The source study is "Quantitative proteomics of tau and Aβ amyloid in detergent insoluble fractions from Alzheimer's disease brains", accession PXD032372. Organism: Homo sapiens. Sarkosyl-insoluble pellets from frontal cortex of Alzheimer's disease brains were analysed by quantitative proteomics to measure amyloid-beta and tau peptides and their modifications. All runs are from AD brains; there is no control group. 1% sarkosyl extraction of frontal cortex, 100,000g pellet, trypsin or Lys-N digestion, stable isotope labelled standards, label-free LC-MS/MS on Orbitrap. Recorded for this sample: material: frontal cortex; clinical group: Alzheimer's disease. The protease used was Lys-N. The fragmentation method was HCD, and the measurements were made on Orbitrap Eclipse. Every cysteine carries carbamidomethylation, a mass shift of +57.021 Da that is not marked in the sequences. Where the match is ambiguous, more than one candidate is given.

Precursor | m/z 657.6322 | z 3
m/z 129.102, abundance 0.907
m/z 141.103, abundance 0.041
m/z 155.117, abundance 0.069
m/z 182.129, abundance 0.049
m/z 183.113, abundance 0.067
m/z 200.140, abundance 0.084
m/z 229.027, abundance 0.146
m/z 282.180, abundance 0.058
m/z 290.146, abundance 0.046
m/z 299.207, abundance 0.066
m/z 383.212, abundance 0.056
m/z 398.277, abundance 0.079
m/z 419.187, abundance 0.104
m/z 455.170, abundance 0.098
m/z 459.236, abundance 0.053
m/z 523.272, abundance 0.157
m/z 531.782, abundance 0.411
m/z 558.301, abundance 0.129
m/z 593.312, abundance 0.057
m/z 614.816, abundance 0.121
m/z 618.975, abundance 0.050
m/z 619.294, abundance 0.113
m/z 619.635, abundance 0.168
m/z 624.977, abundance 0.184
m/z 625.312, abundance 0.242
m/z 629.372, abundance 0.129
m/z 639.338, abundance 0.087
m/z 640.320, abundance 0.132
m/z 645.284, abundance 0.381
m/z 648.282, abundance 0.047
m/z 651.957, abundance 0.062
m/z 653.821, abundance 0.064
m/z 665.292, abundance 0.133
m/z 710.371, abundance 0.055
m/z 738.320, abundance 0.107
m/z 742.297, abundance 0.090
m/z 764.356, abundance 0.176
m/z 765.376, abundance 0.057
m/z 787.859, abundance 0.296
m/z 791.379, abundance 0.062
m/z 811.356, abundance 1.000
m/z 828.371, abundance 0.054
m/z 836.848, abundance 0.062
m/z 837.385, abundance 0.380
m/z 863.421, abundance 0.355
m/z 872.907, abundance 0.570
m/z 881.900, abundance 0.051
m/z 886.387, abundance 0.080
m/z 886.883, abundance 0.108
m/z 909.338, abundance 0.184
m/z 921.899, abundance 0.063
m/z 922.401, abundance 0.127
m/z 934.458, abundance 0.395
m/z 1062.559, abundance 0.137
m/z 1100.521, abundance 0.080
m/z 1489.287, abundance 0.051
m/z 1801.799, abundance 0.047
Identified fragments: 141.103 = b3-H2O 2+, 182.129 = b2-H2O, 183.113 = b2-NH3, 200.140 = b2, 282.180 = b3-NH3, 290.146 = y2, 299.207 = b3, 398.277 = b4, 419.187 = y3, 455.170 = y7 2+, 523.272 = b9-NH3 2+, 531.782 = b9 2+, 614.816 = b11-H3PO4 2+, 624.977 = parent-H3PO4 3+, 625.312 = parent-H3PO4 3+ isotope, 645.284 = y5, 651.957 = parent-NH3 3+, 738.320 = y12-H3PO4 2+, 787.859 = y13-H3PO4 2+, 811.356 = y7-H3PO4, 836.848 = y13 2+, 837.385 = y14-H3PO4 2+, 872.907 = y15-H3PO4 2+, 886.387 = y14 2+, 886.883 = y14 2+ isotope, 909.338 = y7, 921.899 = y15 2+, 922.401 = y15 2+ isotope, 1062.559 = b9
Rank 1: KAVVYRETDPS[Phospho]PEERD (prob. 99%)
Calculated mass: 1969.8783 Da
Cleavages seen: 8 of 15
Protein: Band 4.1-like protein 1 (EPB41L1, Q9H4G0)
Location: 860-875
Species: Homo sapiens
Precursor neutral mass: 1969.875 Da